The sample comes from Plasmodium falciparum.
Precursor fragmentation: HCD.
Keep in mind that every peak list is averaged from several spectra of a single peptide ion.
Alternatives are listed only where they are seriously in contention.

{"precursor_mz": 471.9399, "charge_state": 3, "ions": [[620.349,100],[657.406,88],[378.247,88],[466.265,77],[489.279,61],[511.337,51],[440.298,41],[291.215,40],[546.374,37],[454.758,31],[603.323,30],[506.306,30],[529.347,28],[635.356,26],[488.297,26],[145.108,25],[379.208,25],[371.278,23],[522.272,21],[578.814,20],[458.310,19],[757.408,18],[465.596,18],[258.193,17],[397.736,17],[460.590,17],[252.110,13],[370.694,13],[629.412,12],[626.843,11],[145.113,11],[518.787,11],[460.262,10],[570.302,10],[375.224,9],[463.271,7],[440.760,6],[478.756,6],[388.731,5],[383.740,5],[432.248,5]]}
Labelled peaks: 291.215 (y(1)), 378.247 (y(2)), 506.306 (y(3)), 620.349 (y(4)), 757.408 (y(5)), 379.208 (y(5)^2), 478.756 (y(7)^2), 522.272 (y(8)^2), 578.814 (y(9)^2), 258.193 (b(1)), 371.278 (b(2)), 458.310 (b(3)), 529.347 (b(4)), 657.406 (b(5)), 397.736 (b(6)^2), 454.758 (b(7)^2), 518.787 (b(8)^2), 488.297 (y(3)-18), 489.279 (y(3)-17), 603.323 (y(4)-17), 370.694 (y(5)-17^2), 570.302 (y(9)-17^2), 440.298 (b(3)-18), 511.337 (b(4)-18), 388.731 (b(6)-18^2), 629.412 (a(5)), 466.265 (precursor-17^3), 252.110 (int. HN), 145.108 (tag ion)
Candidate peptides:
1) [iTRAQ4plex]-LISAQHNQSK[iTRAQ4plex]: near certain, 99%
Modifications: an iTRAQ 4-plex tag on the N-terminus and an iTRAQ 4-plex tag on K10
Chemical formula: C55[13C]6H104N18[15N]2O18
Share of listed intensity explained: 85%
Order not shown by the fragments: none